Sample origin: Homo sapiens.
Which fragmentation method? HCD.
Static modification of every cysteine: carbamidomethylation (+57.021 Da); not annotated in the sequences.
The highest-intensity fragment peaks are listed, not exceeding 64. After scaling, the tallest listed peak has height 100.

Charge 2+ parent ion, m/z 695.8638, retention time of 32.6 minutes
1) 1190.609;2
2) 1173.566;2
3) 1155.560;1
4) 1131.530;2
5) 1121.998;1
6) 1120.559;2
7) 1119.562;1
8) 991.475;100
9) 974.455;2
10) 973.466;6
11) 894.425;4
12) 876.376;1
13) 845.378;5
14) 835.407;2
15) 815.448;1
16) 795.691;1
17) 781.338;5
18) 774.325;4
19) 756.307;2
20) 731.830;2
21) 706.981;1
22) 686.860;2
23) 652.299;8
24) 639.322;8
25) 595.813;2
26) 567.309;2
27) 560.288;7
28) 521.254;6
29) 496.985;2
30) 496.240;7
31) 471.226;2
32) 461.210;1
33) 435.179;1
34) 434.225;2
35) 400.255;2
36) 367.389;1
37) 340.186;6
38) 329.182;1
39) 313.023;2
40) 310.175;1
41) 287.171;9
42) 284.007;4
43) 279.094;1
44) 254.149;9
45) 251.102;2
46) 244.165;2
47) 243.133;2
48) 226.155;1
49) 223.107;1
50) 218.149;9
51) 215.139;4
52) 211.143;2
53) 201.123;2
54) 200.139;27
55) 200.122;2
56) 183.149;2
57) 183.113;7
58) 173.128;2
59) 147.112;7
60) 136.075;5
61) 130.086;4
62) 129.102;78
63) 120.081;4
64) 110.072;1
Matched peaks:
m/z 147.112: y1 +K
m/z 218.149: y2 +A
m/z 434.225: y4 +SE
m/z 521.254: y5 +S
m/z 652.299: y6 +M
m/z 781.338: y7 +E
m/z 894.425: y8 +L
m/z 991.475: y9 +P
m/z 496.240: y9++
m/z 1119.562: y10 +K
m/z 560.288: y10++
m/z 1190.609: y11 +A
m/z 595.813: y11++
m/z 639.322: y12++ +S
m/z 201.123: b2 +IS
m/z 400.255: b4 +AK
m/z 1173.566: b11
m/z 129.102: y1-H2O
m/z 130.086: y1-NH3
m/z 200.139: y2-H2O
m/z 329.182: y3-H2O
m/z 973.466: y9-H2O
m/z 974.455: y9-NH3
m/z 183.113: b2-H2O
m/z 254.149: b3-H2O
m/z 1155.560: b11-H2O
m/z 173.128: a2
m/z 244.165: a3
m/z 686.860: p-H2O++
m/z 183.149: int. PL-CO
m/z 211.143: int. PL
m/z 215.139: int. LE-CO
m/z 226.155: int. KP
m/z 243.133: int. LE
m/z 287.171: int. SAK
m/z 340.186: int. PLE
m/z 471.226: int. PLEM
m/z 1120.559: y10 isotope
Likeliest peptide: ISAKPLEMSSEAK
Reliability: 99%
Other candidates: -
Chemical formula: C59H103N15O21S | Precursor mass error: -3.1 ppm | Share of listed intensity explained: 87% | Backbone bonds with an ion: 11 of 12 | Measured neutral mass: 1389.713 Da | Residues whose order the peaks leave open: S10-E11